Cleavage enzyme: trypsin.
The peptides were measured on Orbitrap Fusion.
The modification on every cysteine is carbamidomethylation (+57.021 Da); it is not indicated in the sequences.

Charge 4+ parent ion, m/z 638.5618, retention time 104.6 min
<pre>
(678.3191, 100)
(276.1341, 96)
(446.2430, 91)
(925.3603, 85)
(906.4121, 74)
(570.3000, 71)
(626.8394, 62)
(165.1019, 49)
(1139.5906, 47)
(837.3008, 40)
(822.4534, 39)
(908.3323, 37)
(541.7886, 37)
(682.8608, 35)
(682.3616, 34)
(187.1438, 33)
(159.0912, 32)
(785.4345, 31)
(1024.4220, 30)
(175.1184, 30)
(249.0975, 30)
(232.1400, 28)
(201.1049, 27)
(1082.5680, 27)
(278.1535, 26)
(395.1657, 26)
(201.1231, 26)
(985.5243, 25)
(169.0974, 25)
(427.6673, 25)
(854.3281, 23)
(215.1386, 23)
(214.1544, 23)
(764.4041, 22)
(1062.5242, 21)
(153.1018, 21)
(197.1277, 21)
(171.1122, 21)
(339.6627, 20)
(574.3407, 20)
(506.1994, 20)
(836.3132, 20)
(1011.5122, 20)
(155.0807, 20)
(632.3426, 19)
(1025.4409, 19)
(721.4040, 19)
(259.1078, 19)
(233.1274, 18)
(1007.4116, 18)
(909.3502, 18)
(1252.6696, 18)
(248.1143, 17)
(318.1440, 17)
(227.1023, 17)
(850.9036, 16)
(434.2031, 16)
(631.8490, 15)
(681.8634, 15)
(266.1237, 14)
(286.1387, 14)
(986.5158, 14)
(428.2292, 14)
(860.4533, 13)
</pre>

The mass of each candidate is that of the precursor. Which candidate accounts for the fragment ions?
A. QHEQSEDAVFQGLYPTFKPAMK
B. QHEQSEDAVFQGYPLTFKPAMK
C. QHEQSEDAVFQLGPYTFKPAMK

Answer: C

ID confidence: near certain, 99%
Peak assignments: y2 (278.1535) | y4 (446.2430) | y5 (574.3407) | y6 (721.4040) | y7 (822.4534) | y8 (985.5243) | y9 (1082.5680) | y9++ (541.7886) | y10 (1139.5906) | y10++ (570.3000) | y11 (1252.6696) | y11++ (626.8394) | y13++ (764.4041) | b2 (266.1237) | b3 (395.1657) | b7 (854.3281) | b7++ (427.6673) | b8 (925.3603) | b9 (1024.4220) | y4-H2O (428.2292) | y12-H2O++ (681.8634) | y12-NH3++ (682.3616) | b2-H2O (248.1143) | b2-NH3 (249.0975) | b4-NH3 (506.1994) | b7-H2O (836.3132) | b7-NH3 (837.3008) | b8-NH3 (908.3323) | b9-NH3 (1007.4116) | internal GP (155.0807) | internal PA (169.0974) | internal AV (171.1122) | internal FQ (276.1341) | internal DAV (286.1387) | internal GPY (318.1440) | y12-NH3++ isotope (682.8608)